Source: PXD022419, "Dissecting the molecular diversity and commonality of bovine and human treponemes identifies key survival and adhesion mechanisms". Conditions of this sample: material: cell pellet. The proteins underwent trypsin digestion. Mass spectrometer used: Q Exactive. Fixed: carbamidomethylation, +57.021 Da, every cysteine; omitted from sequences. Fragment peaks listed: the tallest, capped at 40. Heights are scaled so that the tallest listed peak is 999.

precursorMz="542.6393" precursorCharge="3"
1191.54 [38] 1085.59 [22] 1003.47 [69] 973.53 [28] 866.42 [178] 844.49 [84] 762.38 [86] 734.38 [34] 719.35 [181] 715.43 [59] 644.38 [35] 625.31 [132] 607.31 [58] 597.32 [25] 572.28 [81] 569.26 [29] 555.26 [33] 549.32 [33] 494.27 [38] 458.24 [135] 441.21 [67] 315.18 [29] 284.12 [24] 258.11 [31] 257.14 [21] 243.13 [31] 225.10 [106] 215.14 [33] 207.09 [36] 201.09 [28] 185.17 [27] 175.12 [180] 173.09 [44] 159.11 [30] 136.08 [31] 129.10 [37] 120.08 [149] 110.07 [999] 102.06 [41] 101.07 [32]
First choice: AEQLVGEAINAINRK, probability 0.60
Labelled peaks: 101.07 immonium Q, 102.06 immonium E, 129.10 y(1)-H2O, 173.09 a(2), 201.09 b(2), 715.43 y(6), 1085.59 y(10)
Further peaks fit a co-eluting peptide: HSVIGMHFFNPADR, charge 3, m/z 543.27; its peaks: 175.12 y(1), 225.10 b(2), 458.24 y(4), 494.27 b(5), 572.28 y(5), 625.31 b(6), 719.35 y(6), 762.38 b(7), 866.42 y(7), 1003.47 y(8), 1191.54 y(10)